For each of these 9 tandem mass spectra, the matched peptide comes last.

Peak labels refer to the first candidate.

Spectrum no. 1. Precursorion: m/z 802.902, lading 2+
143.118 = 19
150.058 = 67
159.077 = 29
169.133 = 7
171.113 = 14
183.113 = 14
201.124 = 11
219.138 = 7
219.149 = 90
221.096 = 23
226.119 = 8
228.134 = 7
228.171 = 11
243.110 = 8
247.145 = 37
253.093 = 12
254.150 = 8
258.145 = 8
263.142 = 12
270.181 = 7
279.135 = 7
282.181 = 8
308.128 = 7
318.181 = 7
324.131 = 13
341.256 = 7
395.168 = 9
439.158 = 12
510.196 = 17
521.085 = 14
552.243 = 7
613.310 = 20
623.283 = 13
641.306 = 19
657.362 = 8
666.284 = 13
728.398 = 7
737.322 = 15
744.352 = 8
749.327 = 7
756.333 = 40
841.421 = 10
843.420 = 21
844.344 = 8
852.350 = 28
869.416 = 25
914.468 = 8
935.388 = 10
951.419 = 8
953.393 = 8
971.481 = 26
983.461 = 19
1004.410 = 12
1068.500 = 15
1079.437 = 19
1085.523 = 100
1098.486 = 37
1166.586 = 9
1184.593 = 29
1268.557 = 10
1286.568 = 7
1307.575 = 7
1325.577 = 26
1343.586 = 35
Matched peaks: {"150.058": "y1 +M", "221.096": "y2 +A", "308.128": "y3 +S", "228.171": "b2 +VK", "341.256": "b3 +L", "657.362": "b6 +NSD", "728.398": "b7 +A", "843.420": "b8 +D", "914.468": "b9 +A", "971.481": "b10 +G", "1085.523": "b11 +N", "1184.593": "b12 +V", "1068.500": "b11-NH3", "1166.586": "b12-H2O", "243.110": "AGN internal"}
Sequences that fit:
- VKLNSDADAGNVISAM - very high
Bond coverage: 12 of 15; Termini: one end was not made by the enzyme

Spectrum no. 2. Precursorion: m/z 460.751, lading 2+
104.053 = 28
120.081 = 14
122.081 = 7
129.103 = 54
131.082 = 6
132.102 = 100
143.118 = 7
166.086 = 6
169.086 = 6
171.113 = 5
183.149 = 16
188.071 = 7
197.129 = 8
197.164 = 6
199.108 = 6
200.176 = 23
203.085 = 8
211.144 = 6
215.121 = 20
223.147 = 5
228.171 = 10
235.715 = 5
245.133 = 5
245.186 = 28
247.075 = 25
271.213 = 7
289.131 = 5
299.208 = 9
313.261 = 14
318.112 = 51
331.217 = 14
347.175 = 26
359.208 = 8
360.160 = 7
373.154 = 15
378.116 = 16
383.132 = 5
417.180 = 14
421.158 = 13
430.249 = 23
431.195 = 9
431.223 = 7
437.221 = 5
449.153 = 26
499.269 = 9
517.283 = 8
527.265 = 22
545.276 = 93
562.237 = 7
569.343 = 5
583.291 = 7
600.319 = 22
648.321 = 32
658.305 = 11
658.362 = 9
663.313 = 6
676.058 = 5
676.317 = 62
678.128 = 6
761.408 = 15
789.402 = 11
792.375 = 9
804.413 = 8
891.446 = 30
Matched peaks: {"132.102": "y1 +L", "245.186": "y2 +L", "228.171": "b2 +KV", "299.208": "b3 +A", "430.249": "b4 +M", "545.276": "b5 +D", "676.317": "b6 +M", "789.402": "b7 +L", "211.144": "b2-NH3", "527.265": "b5-H2O", "658.305": "b6-H2O", "200.176": "a2", "271.213": "a3", "517.283": "a5", "648.321": "a6", "761.408": "a7", "143.118": "VA-CO internal", "171.113": "VA internal", "203.085": "AM internal", "245.133": "ML internal", "247.075": "MD internal", "318.112": "AMD internal", "360.160": "DML internal", "378.116": "MDM internal", "417.180": "VAMD internal", "449.153": "AMDM internal", "104.053": "imm. M"}
Sequences that fit:
- KVAMDMLL - very high
Bond coverage: 6 of 7; Termini: one end was not made by the enzyme

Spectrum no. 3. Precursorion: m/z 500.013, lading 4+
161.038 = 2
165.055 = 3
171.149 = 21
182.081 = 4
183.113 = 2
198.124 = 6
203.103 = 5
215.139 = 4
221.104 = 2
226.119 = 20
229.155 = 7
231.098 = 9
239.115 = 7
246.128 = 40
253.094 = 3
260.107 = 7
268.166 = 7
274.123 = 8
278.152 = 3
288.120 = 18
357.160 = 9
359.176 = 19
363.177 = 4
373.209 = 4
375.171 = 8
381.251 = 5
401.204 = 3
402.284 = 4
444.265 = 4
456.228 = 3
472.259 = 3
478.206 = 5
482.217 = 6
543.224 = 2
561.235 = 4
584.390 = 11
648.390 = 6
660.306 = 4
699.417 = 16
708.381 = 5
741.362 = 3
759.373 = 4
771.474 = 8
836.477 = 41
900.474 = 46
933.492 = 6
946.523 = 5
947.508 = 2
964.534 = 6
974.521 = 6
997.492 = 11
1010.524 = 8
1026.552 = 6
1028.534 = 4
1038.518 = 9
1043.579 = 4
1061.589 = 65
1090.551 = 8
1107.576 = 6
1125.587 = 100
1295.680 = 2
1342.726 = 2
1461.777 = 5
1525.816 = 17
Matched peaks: {"402.284": "y3 +RVK", "648.390": "y5 +M[Oxidation]V", "900.474": "y7 +HD", "1028.534": "y8 +Q", "1125.587": "y9 +P", "359.176": "b3 +VVC[Carbamidomethyl]", "472.259": "b4 +I", "759.373": "b7 +TEG", "229.155": "y2-NH3", "584.390": "y5-CH4SO", "699.417": "y6-CH4SO", "373.209": "y6-H2O++", "836.477": "y7-CH4SO", "964.534": "y8-CH4SO", "1010.524": "y8-H2O", "1061.589": "y9-CH4SO", "1107.576": "y9-H2O", "1461.777": "y13-CH4SO", "741.362": "b7-H2O", "171.149": "a2", "444.265": "a4", "268.166": "GIP internal", "288.120": "TEG internal", "357.160": "C[Carbamidomethyl]IT-H2O internal", "363.177": "PQH internal", "375.171": "C[Carbamidomethyl]IT internal", "401.204": "ITEG internal", "478.206": "PQHD internal"}
Sequences that fit:
- VVC[Carbamidomethyl]ITEGIPQHDM[Oxidation]VRVK - very high
Bond coverage: 8 of 16; Termini: one end was not made by the enzyme

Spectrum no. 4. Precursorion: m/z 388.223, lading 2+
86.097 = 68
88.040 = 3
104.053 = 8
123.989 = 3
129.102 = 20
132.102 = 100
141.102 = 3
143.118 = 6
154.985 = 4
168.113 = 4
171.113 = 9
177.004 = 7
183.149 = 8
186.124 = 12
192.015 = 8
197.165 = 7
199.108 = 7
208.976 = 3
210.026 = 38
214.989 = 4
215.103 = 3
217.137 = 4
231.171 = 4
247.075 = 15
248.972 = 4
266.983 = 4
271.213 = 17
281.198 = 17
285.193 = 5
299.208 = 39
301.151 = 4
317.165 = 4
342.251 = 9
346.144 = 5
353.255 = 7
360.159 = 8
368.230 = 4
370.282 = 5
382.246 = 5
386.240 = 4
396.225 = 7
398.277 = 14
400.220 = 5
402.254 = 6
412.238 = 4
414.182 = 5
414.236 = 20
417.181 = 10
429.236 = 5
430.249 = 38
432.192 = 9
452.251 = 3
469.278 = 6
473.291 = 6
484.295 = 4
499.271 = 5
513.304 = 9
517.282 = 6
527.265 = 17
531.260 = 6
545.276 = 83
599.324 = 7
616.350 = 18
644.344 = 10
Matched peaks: {"132.102": "y1 +L", "231.171": "y2 +V", "186.124": "b2 +KG", "299.208": "b3 +I", "430.249": "b4 +M", "545.276": "b5 +D", "644.344": "b6 +V", "168.113": "b2-H2O", "281.198": "b3-H2O", "412.238": "b4-H2O", "527.265": "b5-H2O", "271.213": "a3", "402.254": "a4", "517.282": "a5", "616.350": "a6", "143.118": "GI-CO internal", "171.113": "GI internal", "215.103": "DV internal", "247.075": "MD internal", "346.144": "MDV internal", "360.159": "IMD internal", "417.181": "GIMD internal", "86.097": "imm. L/I", "88.040": "imm. D", "104.053": "imm. M"}
Sequences that fit:
- KGIMDVL - very high
Bond coverage: 5 of 6

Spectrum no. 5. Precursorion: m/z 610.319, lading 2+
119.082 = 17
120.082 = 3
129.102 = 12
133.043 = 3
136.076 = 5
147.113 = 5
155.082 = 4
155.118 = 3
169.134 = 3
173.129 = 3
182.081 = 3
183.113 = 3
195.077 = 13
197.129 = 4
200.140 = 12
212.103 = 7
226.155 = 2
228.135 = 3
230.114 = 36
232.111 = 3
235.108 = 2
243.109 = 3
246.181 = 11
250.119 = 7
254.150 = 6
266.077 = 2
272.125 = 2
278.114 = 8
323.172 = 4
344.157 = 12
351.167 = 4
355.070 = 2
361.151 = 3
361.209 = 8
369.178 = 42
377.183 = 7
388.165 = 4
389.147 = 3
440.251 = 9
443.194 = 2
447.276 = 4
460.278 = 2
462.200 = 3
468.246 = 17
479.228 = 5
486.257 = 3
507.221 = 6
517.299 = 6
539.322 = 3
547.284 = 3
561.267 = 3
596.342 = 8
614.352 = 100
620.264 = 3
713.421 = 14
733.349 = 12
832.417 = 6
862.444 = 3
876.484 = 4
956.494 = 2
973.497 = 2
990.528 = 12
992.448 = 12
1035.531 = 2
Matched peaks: {"147.113": "y1 +K", "246.181": "y2 +V", "361.209": "y3 +D", "460.278": "y4 +V", "517.299": "y5 +G", "614.352": "y6 +P", "713.421": "y7 +V", "876.484": "y8 +Y", "990.528": "y9 +N", "230.114": "b2 +TQ", "344.157": "b3 +N", "507.221": "b4 +Y", "129.102": "y1-H2O", "596.342": "y6-H2O", "973.497": "y9-NH3", "212.103": "b2-H2O", "479.228": "a4", "155.082": "PG internal", "169.134": "VP-CO internal", "197.129": "VP internal", "243.109": "QN internal", "250.119": "NY-CO internal", "254.150": "VPG internal", "272.125": "GVD internal", "278.114": "NY internal", "369.178": "PGVD internal", "377.183": "NYV internal", "468.246": "PGVDV internal", "136.076": "imm. Y"}
Sequences that fit:
- TQNYVPGVDVK - very high
Bond coverage: 9 of 10; Termini: one end was not made by the enzyme

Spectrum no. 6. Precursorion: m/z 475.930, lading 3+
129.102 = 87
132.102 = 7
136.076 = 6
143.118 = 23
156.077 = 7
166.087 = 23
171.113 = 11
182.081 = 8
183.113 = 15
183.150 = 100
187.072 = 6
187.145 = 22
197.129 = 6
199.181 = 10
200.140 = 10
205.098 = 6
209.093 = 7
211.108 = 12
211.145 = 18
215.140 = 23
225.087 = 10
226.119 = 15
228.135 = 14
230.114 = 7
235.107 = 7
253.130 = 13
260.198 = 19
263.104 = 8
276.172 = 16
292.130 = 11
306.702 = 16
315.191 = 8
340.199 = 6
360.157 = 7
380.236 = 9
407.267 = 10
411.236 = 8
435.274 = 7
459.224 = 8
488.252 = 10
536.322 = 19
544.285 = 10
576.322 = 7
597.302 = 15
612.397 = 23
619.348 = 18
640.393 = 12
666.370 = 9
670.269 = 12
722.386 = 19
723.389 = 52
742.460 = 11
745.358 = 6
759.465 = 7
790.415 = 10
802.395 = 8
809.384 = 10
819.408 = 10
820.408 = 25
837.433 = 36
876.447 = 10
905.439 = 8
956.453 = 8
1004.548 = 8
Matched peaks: {"132.102": "y1 +L", "260.198": "y2 +K", "407.267": "y3 +F", "619.348": "y5 +PD", "876.447": "y8 +AGE", "1004.548": "y9 +K", "211.145": "b2 +PI", "790.415": "b8-NH3", "183.150": "a2", "340.199": "PNK internal", "360.157": "PDF internal", "411.236": "PNKA internal", "488.252": "PDFK internal", "597.302": "PNKAGE internal"}
Sequences that fit:
- PIPNKAGEPDFKL - very high
Bond coverage: 7 of 12

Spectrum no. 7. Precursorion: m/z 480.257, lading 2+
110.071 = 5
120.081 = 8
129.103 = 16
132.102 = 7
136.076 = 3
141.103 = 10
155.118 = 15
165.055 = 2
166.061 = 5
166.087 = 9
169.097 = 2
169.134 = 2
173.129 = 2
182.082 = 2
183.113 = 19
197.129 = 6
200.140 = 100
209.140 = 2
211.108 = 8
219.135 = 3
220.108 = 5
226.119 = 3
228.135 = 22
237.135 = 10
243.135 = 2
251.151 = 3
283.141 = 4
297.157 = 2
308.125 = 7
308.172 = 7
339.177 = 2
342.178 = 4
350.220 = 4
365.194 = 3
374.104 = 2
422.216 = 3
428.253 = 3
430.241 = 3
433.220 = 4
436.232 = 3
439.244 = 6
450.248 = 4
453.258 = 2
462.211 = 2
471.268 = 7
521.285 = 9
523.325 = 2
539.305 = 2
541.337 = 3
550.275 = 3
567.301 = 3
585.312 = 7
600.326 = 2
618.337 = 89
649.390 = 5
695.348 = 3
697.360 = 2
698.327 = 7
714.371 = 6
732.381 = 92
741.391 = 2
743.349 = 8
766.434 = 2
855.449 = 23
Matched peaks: {"166.087": "y1 +F", "450.248": "y4 +RGA", "521.285": "y5 +A", "618.337": "y6 +P", "732.381": "y7 +N", "228.135": "b2 +NI", "342.178": "b3 +N", "433.220": "y4-NH3", "211.108": "b2-NH3", "200.140": "a2", "141.103": "PA-CO internal", "169.097": "PA internal", "283.141": "NPA internal", "439.244": "NPAR internal", "453.258": "PARGA internal", "120.081": "imm. F"}
Sequences that fit:
- NINPARGAF - very high
Bond coverage: 5 of 8; Termini: one end was not made by the enzyme

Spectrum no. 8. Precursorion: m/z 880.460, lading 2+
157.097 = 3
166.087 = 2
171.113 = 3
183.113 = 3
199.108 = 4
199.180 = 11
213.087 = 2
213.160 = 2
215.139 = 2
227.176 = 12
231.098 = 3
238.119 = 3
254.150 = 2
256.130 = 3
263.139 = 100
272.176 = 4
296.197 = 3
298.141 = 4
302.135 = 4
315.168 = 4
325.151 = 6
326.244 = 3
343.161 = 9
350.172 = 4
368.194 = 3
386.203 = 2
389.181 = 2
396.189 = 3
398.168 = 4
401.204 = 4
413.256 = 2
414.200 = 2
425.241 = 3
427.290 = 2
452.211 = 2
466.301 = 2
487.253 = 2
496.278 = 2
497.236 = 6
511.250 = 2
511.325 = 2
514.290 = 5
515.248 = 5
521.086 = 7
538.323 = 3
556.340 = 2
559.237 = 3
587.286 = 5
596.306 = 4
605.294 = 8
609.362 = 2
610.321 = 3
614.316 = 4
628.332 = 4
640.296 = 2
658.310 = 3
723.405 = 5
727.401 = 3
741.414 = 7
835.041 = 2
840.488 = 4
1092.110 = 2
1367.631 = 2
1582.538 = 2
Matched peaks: {"166.087": "y1 +F", "263.139": "y2 +P", "350.172": "y3 +S", "605.294": "y6 +PTG", "227.176": "b2 +II", "326.244": "b3 +V", "427.290": "b4 +T", "556.340": "b5 +E", "741.414": "b8 +AGG", "840.488": "b9 +V", "389.181": "y4-H2O", "587.286": "y6-H2O", "538.323": "b5-H2O", "609.362": "b6-H2O", "723.405": "b8-H2O", "199.180": "a2", "157.097": "GV internal", "171.113": "PT-CO internal", "199.108": "PT internal", "213.087": "DP internal", "213.160": "IV internal", "231.098": "TE internal", "238.119": "PTG-H2O internal", "256.130": "PTG internal", "302.135": "TEA internal", "343.161": "PTGS internal", "401.204": "VTEA internal"}
Sequences that fit:
- IIVTEAGGVVTDPTGSPF - very high
Bond coverage: 10 of 17; Termini: one end was not made by the enzyme

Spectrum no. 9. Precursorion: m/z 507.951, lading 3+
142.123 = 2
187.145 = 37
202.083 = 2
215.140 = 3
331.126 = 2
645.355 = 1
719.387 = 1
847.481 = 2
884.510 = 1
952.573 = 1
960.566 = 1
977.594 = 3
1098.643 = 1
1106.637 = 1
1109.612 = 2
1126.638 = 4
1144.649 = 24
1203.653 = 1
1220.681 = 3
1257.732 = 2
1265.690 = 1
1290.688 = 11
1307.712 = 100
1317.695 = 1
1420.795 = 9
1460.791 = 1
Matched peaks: {"977.594": "y7", "1106.637": "y8 +E", "1220.681": "y9 +N", "1307.712": "y10 +S", "1420.795": "y11 +I", "215.140": "b2 +TI", "1098.643": "b9", "719.387": "y5-NH3", "847.481": "y6-NH3", "960.566": "y7-NH3", "1203.653": "y9-NH3", "1290.688": "y10-NH3", "645.355": "y10-H2O++", "187.145": "a2", "202.083": "SN internal", "331.126": "SNE internal"}
Sequences that fit:
- TISNEIKRRIEY - very high
Bond coverage: 6 of 11; Termini: one end was not made by the enzyme

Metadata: Sample: Caenorhabditis elegans. Protein digestion was performed with chymotrypsin.